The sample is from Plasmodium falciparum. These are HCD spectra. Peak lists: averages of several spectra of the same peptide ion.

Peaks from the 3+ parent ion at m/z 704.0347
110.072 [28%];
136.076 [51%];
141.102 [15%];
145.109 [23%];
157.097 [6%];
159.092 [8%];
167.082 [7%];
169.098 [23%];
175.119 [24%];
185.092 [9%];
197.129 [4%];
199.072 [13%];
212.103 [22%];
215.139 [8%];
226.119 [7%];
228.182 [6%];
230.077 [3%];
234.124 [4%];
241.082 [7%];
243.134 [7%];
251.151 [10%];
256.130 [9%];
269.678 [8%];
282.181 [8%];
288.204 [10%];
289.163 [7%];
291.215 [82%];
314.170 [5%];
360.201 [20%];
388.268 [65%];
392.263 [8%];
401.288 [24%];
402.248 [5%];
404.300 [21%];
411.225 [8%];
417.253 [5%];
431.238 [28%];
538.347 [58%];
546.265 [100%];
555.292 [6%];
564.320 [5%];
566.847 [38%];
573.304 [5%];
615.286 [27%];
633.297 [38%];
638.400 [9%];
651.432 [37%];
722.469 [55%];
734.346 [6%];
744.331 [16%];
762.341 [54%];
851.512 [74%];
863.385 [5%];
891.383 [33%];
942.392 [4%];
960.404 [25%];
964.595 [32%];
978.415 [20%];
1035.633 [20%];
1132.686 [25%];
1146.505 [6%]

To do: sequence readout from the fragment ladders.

The precursor ion at m/z 704.0347 carries charge 3+, so its neutral mass is 2109.082 Da.

From the C-terminus, the y series, with water plus one proton (19.018) as its origin:
y1 175.119: +156.101 = R
y2 288.204: +113.085 = L/I
y3 401.288: +113.084 = L/I
y4 538.347: +137.059 = H
y5 651.432: +113.085 = L/I
y6 722.469: +71.037 = A
y7 851.512: +129.043 = E
y8 964.595: +113.083 = L/I
y9 1035.633: +71.038 = A
y10 1132.686: +97.053 = P
Subtract the last y ion from the whole peptide (MH+): 977.40 = an unassigned stretch

b ions in order from the N-terminus, measured from a proton (1.007):
b2 289.163: +288.156 = possibly G + S, after taking off the terminal +144.10
b3 360.201: +71.038 = A
b4 431.238: +71.037 = A
b5 546.265: +115.027 = D
b6 633.297: +87.032 = S
b7 762.341: +129.044 = E
b8 891.383: +129.042 = E
b9 978.415: +87.032 = S
b11 1146.505: +168.090 = possibly A + P

These steps get as far as [288.156 Da]AADSEESPALEALHLLR, leaving the gaps open. Any L could be I.

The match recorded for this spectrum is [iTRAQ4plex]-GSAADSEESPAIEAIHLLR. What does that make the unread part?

[iTRAQ4plex]-GS weighs 288.156, for the gap of 288.156.
Its calculated mass is 2109.082 Da, and the precursor gives 2109.082.

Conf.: very high
Peak annotations:
b5+ 546.265
y7+ 851.512
y4+ 538.347
y6+ 722.469
b7+ 762.341
b6+ 633.297
y10++ 566.847
y5+ 651.432
b8+ 891.383
y8+ 964.595
Imm-H 110.072
b4+ 431.238
b6-H2O+ 615.286
b9-H2O+ 960.404
y10+ 1132.686
y1+ 175.119
y3+ 401.288
whole tag 145.109
internal-PA 169.098
b9+ 978.415
y9+ 1035.633
b3+ 360.201
b7-H2O+ 744.331
internal-PA-CO 141.102
y2+ 288.204
internal-IH 251.151
internal-SP 185.092
internal-SPA 256.130
y4++ 269.678
internal-IE-CO 215.139
internal-PAIE 411.225
internal-PAI 282.181
b2+ 289.163
internal-SP-H2O 167.082
internal-IE 243.134
internal-SP-CO 157.097
b11+ 1146.505
a7+ 734.346
y7-H2O++ 417.253
a8+ 863.385
internal-AIE 314.170